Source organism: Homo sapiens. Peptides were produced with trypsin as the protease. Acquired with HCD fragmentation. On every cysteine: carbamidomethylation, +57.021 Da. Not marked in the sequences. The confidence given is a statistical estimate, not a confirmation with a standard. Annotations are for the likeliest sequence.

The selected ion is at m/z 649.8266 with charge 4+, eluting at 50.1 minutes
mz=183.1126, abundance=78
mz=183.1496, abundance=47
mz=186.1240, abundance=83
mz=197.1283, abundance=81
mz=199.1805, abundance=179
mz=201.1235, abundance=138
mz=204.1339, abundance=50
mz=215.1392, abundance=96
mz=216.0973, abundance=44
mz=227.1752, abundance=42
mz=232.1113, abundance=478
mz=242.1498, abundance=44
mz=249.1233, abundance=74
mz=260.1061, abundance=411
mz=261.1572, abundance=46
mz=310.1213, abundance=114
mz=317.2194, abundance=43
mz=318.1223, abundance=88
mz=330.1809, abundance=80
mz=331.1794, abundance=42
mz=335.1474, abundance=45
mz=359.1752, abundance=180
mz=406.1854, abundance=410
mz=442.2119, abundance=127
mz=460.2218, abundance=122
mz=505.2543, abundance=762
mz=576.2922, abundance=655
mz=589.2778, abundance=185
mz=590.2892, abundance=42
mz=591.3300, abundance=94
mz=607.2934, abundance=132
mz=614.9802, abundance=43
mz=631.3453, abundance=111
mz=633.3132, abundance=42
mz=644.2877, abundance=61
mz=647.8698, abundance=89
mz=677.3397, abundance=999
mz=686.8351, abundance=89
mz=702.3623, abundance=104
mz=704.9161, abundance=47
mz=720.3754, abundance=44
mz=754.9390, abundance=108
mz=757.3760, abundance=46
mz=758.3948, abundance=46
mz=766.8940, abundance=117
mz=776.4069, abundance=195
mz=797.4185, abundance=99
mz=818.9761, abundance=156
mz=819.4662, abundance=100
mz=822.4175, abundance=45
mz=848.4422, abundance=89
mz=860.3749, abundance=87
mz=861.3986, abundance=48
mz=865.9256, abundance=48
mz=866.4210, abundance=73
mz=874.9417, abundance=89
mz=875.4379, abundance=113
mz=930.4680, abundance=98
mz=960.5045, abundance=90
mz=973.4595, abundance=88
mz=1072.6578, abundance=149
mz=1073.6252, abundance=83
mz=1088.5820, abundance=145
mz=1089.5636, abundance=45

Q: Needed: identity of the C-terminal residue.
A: Arginine, R.

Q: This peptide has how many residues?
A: 25 residues in total.

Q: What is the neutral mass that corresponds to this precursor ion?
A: The m/z less the proton mass (1.00728), all multiplied by 4, is 2595.277 Da.

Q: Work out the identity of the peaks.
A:
- 335.15: y2 +CR
- 406.19: y3 +A
- 505.25: y4 +V
- 576.29: y5 +A
- 677.34: y6 +T
- 776.41: y7 +V
- 1088.58: y11
- 766.89: y16++
- 874.94: y18++ +SE
- 260.11: b2 +CV
- 359.18: b3 +V
- 460.22: b4 +T
- 607.29: b5 +F
- 720.38: b6 +L
- 848.44: b7 +Q
- 318.12: y2-NH3
- 758.39: y7-H2O
- 822.42: y17-H2O++
- 865.93: y18-H2O++
- 866.42: y18-NH3++
- 442.21: b4-H2O
- 589.28: b5-H2O
- 702.36: b6-H2O
- 232.11: a2
- 331.18: a3
- 183.11: internal-VT-H2O
- 186.12: internal-GK
- 201.12: internal-VT
- 216.10: internal-QS
- 242.15: internal-LQ
- 249.12: internal-TF
- 261.16: internal-FL
- 875.44: y18++ isotope

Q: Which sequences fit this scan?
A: CVVTFLQSEDGSGKGAALVTAVACR, 99%